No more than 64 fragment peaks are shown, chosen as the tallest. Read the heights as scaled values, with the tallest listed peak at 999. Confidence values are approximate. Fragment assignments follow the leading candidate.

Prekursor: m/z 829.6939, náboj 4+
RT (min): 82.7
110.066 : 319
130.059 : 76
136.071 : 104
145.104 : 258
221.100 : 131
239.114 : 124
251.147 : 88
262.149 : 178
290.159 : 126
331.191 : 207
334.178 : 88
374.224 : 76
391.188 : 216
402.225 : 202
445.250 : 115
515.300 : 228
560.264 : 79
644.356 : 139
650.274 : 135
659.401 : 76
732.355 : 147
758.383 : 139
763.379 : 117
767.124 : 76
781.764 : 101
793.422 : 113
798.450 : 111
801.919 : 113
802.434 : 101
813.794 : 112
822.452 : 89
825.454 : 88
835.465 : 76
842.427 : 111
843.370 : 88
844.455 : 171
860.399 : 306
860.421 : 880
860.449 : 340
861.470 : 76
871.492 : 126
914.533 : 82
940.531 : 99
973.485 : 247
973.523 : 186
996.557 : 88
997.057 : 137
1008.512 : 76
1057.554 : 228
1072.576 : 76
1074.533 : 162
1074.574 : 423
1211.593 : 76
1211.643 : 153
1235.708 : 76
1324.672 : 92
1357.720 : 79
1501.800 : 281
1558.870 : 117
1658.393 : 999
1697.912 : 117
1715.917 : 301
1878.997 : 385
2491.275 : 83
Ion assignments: 262.149 (y2+), 391.188 (y3+), 650.274 (y6+), 860.421 (y8+), 973.485 (y9+), 1074.533 (y10+), 1211.593 (y11+), 1324.672 (y12+), 331.191 (b1+), 402.225 (b2+), 515.300 (b3+), 644.356 (b4+), 758.383 (b5+), 871.492 (b6+), 1057.554 (b8+), 1501.800 (b11+), 801.919 (b12++), 1715.917 (b13+), 1878.997 (b14+), 996.557 (b15++), 781.764 (b18+++), 843.370 (y8-NH3+), 793.422 (b12-NH3++), 1697.912 (b13-H2O+), 374.224 (a2+), 239.114 (HT internal), 445.250 (DK[iTRAQ4plex]G internal), 997.057 (b15++ isotope)
Peptide: [iTRAQ4plex]-WAIENLADK[iTRAQ4plex]GDTIYIIHTLPLSGDESR
Assignment confidence: very strong, 99%
PTMs: an iTRAQ 4-plex tag on the N-terminus and an iTRAQ 4-plex tag on K9 | Chemical formula: C143[13C]6H235N37[15N]2O46 | Precursor mass error: +2.2 ppm | Matched intensity: 48% | Cleavages seen: 19 of 26 | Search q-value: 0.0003 | Measured neutral mass: 3314.746 Da | Residues whose order the peaks leave open: A7-D8, K9-D11, P20-L21, S22-D24, S26-R27

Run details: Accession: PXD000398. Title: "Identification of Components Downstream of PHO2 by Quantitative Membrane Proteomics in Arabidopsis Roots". The sample was taken from Arabidopsis thaliana. The study searched for proteins downstream of the ubiquitin-conjugating enzyme PHO2 in Arabidopsis roots. It used iTRAQ-labelled quantitative membrane proteomics, comparing wild type and the pho2 mutant under two phosphate growth conditions, with SCX-fractionated replicate sets. Sample conditions: material: root; fraction: SCX fraction 48. Proteins were digested with trypsin. Mass spectrometer used: TripleTOF 5600.